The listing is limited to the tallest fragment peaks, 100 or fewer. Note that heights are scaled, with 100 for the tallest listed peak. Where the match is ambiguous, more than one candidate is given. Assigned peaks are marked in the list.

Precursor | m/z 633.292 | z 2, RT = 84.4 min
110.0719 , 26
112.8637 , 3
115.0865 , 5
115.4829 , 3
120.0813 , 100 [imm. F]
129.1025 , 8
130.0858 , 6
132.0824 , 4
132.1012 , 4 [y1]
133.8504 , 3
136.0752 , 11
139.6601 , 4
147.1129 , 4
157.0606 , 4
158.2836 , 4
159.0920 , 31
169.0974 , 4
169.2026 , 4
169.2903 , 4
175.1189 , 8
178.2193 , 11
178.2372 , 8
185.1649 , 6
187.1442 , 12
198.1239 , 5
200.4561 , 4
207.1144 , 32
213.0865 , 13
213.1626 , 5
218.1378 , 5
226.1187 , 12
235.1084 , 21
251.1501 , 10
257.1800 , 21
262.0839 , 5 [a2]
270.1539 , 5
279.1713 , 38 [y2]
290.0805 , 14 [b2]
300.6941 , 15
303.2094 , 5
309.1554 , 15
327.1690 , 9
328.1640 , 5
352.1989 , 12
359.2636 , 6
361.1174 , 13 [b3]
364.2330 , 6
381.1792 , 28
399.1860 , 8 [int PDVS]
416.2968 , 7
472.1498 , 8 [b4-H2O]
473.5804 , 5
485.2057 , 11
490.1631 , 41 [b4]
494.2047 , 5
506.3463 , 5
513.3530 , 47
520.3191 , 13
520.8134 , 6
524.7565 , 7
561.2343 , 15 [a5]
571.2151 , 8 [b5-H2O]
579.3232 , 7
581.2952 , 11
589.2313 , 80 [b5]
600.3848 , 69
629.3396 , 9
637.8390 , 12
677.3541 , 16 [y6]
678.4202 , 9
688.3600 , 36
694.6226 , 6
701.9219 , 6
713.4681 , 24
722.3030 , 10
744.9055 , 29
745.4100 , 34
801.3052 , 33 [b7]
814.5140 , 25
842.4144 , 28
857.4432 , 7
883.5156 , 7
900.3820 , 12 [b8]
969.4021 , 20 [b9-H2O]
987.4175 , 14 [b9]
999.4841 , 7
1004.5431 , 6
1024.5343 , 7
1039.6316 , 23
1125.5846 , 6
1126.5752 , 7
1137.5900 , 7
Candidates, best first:
  C[+57.0215]EAEVPDVSFL: 0.99
Monoisotopic mass: 1264.5646 Da | Share of listed intensity explained: 32% | Bond coverage: 8 of 10 | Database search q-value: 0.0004 | Cleavage: one end was not made by the enzyme | Stretches of unproven order: C1-E2, P6-D7

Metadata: The proteins were cleaved with trypsin. Fragmentation was carried out by HCD, with Orbitrap Fusion Lumos as the instrument.